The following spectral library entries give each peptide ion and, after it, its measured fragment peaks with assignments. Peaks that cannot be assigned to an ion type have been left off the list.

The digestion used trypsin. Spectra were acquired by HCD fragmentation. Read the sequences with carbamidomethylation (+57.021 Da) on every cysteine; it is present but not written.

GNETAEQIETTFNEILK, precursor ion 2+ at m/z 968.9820
mz:1094.573 ab:1.000 (y9+);
mz:1207.661 ab:0.968 (y10+);
mz:965.529 ab:0.462 (y8+);
mz:1318.689 ab:0.410 (y11-NH3+);
mz:1464.769 ab:0.399 (y12+);
mz:172.072 ab:0.377 (b2+);
mz:1335.708 ab:0.355 (y11+);
mz:147.113 ab:0.320 (y1+);
mz:616.363 ab:0.320 (y5+);
mz:260.197 ab:0.320 (y2+);
mz:284.089 ab:0.306 (b3-NH3+);
mz:585.215 ab:0.306 (b6-NH3+);
mz:763.431 ab:0.295 (y6+);
mz:455.188 ab:0.291 (b5-H2O+);
mz:385.135 ab:0.290 (b4-NH3+);
mz:584.232 ab:0.268 (b6-H2O+);
mz:864.477 ab:0.265 (y7+);
mz:244.093 ab:0.264 (internal-NE);
mz:1535.797 ab:0.253 (y13+);
mz:301.115 ab:0.240 (b3+);
mz:502.324 ab:0.214 (y4+);
mz:473.201 ab:0.197 (b5+);
mz:384.153 ab:0.194 (b4-H2O+);
mz:602.245 ab:0.192 (b6+);
mz:155.045 ab:0.180 (b2-NH3+);
mz:843.392 ab:0.177 (b8+);
mz:712.301 ab:0.177 (b7-H2O+);
mz:730.305 ab:0.176 (b7+);
mz:430.191 ab:0.174 (internal-TAEQ);
mz:826.344 ab:0.172 (b8-NH3+);
mz:173.092 ab:0.171 (internal-TA);
mz:402.164 ab:0.166 (b4+);
mz:373.279 ab:0.145 (y3+)
Confidence in the match: 99%

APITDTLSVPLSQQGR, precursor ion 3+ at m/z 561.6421
mz:785.428 ab:1.000 (y7+);
mz:575.291 ab:0.746 (y5+);
mz:393.218 ab:0.407 (y7++);
mz:688.375 ab:0.375 (y6+);
mz:183.150 ab:0.336 (internal-PI-CO);
mz:781.410 ab:0.205 (b8-H2O+);
mz:211.144 ab:0.171 (internal-PI);
mz:427.219 ab:0.146 (internal-PITD);
mz:599.305 ab:0.138 (b6+);
mz:175.119 ab:0.111 (y1+);
mz:488.260 ab:0.099 (y4+);
mz:768.405 ab:0.074 (y7-NH3+);
mz:360.200 ab:0.072 (y3+);
mz:498.256 ab:0.065 (b5+);
mz:384.210 ab:0.064 (y7-H2O++);
mz:581.290 ab:0.060 (b6-H2O+);
mz:799.419 ab:0.057 (b8+);
mz:169.097 ab:0.056 (b2+);
mz:141.102 ab:0.054 (a2+);
mz:528.269 ab:0.054 (internal-PITDT);
mz:312.192 ab:0.053 (internal-PIT);
mz:298.178 ab:0.051 (internal-PLS);
mz:383.231 ab:0.045 (b4+);
mz:767.413 ab:0.045 (y7-H2O+);
mz:282.181 ab:0.040 (b3+);
mz:712.392 ab:0.039 (b7+);
mz:318.128 ab:0.036 (internal-TDT);
mz:641.355 ab:0.035 (internal-PITDTL);
mz:201.124 ab:0.035 (internal-LS);
mz:232.141 ab:0.034 (y2+);
mz:880.477 ab:0.033 (b9-H2O+);
mz:158.093 ab:0.032 (y1-NH3+);
mz:217.082 ab:0.030 (internal-TD);
mz:558.267 ab:0.030 (y5-NH3+);
mz:300.120 ab:0.029 (internal-TDT-H2O);
mz:216.098 ab:0.028 (internal-SQ);
mz:294.181 ab:0.027 (internal-PIT-H2O)
Confidence in the match: 99%

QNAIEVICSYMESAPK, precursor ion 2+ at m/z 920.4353
mz:314.145 ab:1.000 (b3+);
mz:244.166 ab:0.644 (y2+);
mz:1185.528 ab:0.642 (y10+);
mz:297.119 ab:0.613 (b3-NH3+);
mz:243.109 ab:0.606 (b2+);
mz:1413.646 ab:0.582 (y12+);
mz:1072.447 ab:0.571 (y9+);
mz:410.203 ab:0.540 (b4-NH3+);
mz:296.136 ab:0.478 (b3-H2O+);
mz:539.249 ab:0.458 (b5-NH3+);
mz:226.083 ab:0.457 (b2-NH3+);
mz:136.076 ab:0.390 (Imm-Y);
mz:1284.595 ab:0.374 (y11+);
mz:225.098 ab:0.353 (b2-H2O+);
mz:911.926 ab:0.285 (p-NH3++);
mz:1526.731 ab:0.279 (y13+);
mz:243.135 ab:0.275 (internal-IE);
mz:402.234 ab:0.273 (y4+);
mz:538.263 ab:0.235 (b5-H2O+);
mz:662.323 ab:0.231 (y6+);
mz:147.113 ab:0.207 (y1+);
mz:531.279 ab:0.200 (y5+);
mz:409.219 ab:0.194 (b4-H2O+);
mz:1598.764 ab:0.191 (y14+ isotope);
mz:638.321 ab:0.190 (b6-NH3+);
mz:185.129 ab:0.179 (internal-AI);
mz:427.231 ab:0.163 (b4+);
mz:129.102 ab:0.158 (y1-H2O+);
mz:315.204 ab:0.152 (y3+);
mz:226.155 ab:0.149 (y2-H2O+);
mz:911.429 ab:0.146 (p-H2O++);
mz:556.272 ab:0.144 (b5+);
mz:1597.750 ab:0.135 (y14+);
mz:201.124 ab:0.135 (internal-EV-CO);
mz:299.172 ab:0.132 (internal-NAI);
mz:157.134 ab:0.131 (internal-AI-CO);
mz:217.082 ab:0.126 (internal-ES);
mz:655.344 ab:0.120 (b6+);
mz:637.330 ab:0.117 (b6-H2O+);
mz:229.119 ab:0.112 (internal-EV);
mz:825.377 ab:0.108 (y7+)
Confidence in the match: 99%

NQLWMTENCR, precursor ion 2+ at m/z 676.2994
mz:243.109 ab:1.000 (b2+);
mz:996.404 ab:0.752 (y7+);
mz:810.324 ab:0.585 (y6+);
mz:226.082 ab:0.400 (b2-NH3+);
mz:356.193 ab:0.395 (b3+);
mz:1109.486 ab:0.379 (y8+);
mz:679.283 ab:0.334 (y5+);
mz:449.193 ab:0.130 (y3+);
mz:175.119 ab:0.125 (y1+);
mz:159.092 ab:0.124 (Imm-W);
mz:339.166 ab:0.115 (b3-NH3+);
mz:578.233 ab:0.090 (y4+);
mz:215.115 ab:0.057 (a2+);
mz:432.167 ab:0.056 (y3-NH3+);
mz:318.124 ab:0.056 (y2-NH3+);
mz:542.275 ab:0.054 (b4+);
mz:101.071 ab:0.052 (Imm-Q);
mz:979.377 ab:0.044 (y7-NH3+);
mz:335.150 ab:0.042 (y2+);
mz:225.098 ab:0.038 (b2-H2O+);
mz:102.055 ab:0.038 (Imm-E);
mz:104.053 ab:0.033 (Imm-M);
mz:792.310 ab:0.032 (y6-H2O+);
mz:978.395 ab:0.031 (y7-H2O+)
Confidence in the match: 99%

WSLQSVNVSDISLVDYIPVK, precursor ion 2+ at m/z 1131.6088
mz:343.234 ab:1.000 (y3+);
mz:1348.744 ab:0.495 (y12+);
mz:1561.848 ab:0.401 (y14+);
mz:369.191 ab:0.242 (b3-H2O+);
mz:1747.963 ab:0.228 (y16+);
mz:274.119 ab:0.224 (b2+);
mz:1033.596 ab:0.210 (y9+);
mz:159.092 ab:0.207 (Imm-W);
mz:734.406 ab:0.185 (y6+);
mz:256.108 ab:0.167 (b2-H2O+);
mz:619.384 ab:0.156 (y5+);
mz:1660.886 ab:0.143 (y15+);
mz:456.315 ab:0.142 (y4+);
mz:197.129 ab:0.140 (internal-PV);
mz:1447.808 ab:0.129 (y13+);
mz:169.134 ab:0.128 (internal-PV-CO);
mz:329.182 ab:0.124 (internal-SLQ);
mz:1261.710 ab:0.123 (y11+);
mz:515.260 ab:0.116 (b4+);
mz:1146.677 ab:0.107 (y10+);
mz:683.350 ab:0.103 (b6-H2O+);
mz:242.150 ab:0.103 (internal-LQ);
mz:201.124 ab:0.103 (internal-SL);
mz:833.476 ab:0.096 (y7+);
mz:311.172 ab:0.084 (internal-SLQ-H2O);
mz:214.119 ab:0.078 (internal-VN);
mz:387.202 ab:0.076 (b3+);
mz:198.087 ab:0.068 (internal-QS-H2O);
mz:585.271 ab:0.062 (b5-NH3+);
mz:914.463 ab:0.061 (b8+);
mz:216.098 ab:0.059 (internal-QS);
mz:701.368 ab:0.058 (b6+);
mz:946.559 ab:0.055 (y8+);
mz:1876.032 ab:0.054 (y17+);
mz:246.182 ab:0.054 (y2+);
mz:415.218 ab:0.053 (internal-VSDI);
mz:815.404 ab:0.052 (b7+);
mz:400.217 ab:0.052 (internal-SVNV)
Confidence in the match: 99%

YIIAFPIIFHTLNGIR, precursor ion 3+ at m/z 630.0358
mz:136.076 ab:1.000 (Imm-Y);
mz:249.160 ab:0.971 (a2+);
mz:957.529 ab:0.561 (y8+);
mz:810.460 ab:0.471 (y7+);
mz:640.878 ab:0.470 (y11++);
mz:277.154 ab:0.367 (b2+);
mz:1280.753 ab:0.304 (y11+);
mz:211.144 ab:0.295 (internal-PI);
mz:673.402 ab:0.289 (y6+);
mz:183.150 ab:0.287 (internal-PI-CO);
mz:1070.610 ab:0.279 (y9+);
mz:714.911 ab:0.191 (y12++ isotope);
mz:324.229 ab:0.181 (internal-PII);
mz:175.120 ab:0.163 (y1+);
mz:185.129 ab:0.155 (internal-IA);
mz:535.808 ab:0.151 (y9++);
mz:714.415 ab:0.145 (y12++);
mz:358.213 ab:0.103 (internal-FPI);
mz:1184.698 ab:0.100 (y10+ isotope);
mz:245.129 ab:0.100 (internal-FP);
mz:459.268 ab:0.097 (y4+);
mz:1183.692 ab:0.096 (y10+);
mz:631.872 ab:0.092 (y11-H2O++);
mz:572.351 ab:0.086 (y5+);
mz:157.134 ab:0.083 (internal-IA-CO);
mz:227.176 ab:0.080 (internal-II);
mz:429.248 ab:0.072 (internal-IAFP);
mz:405.734 ab:0.068 (y7++);
mz:390.238 ab:0.064 (b3+);
mz:316.166 ab:0.064 (internal-AFP);
mz:217.134 ab:0.062 (internal-FP-CO);
mz:592.355 ab:0.060 (y10++);
mz:792.452 ab:0.057 (y7-H2O+);
mz:199.180 ab:0.053 (internal-II-CO);
mz:332.199 ab:0.049 (internal-IAF);
mz:345.222 ab:0.047 (y3+);
mz:526.810 ab:0.044 (y9-H2O++);
mz:1263.717 ab:0.043 (y11-NH3+);
mz:239.114 ab:0.040 (internal-HT);
mz:257.140 ab:0.040 (internal-FH-CO);
mz:285.135 ab:0.038 (internal-FH)
Confidence in the match: 99%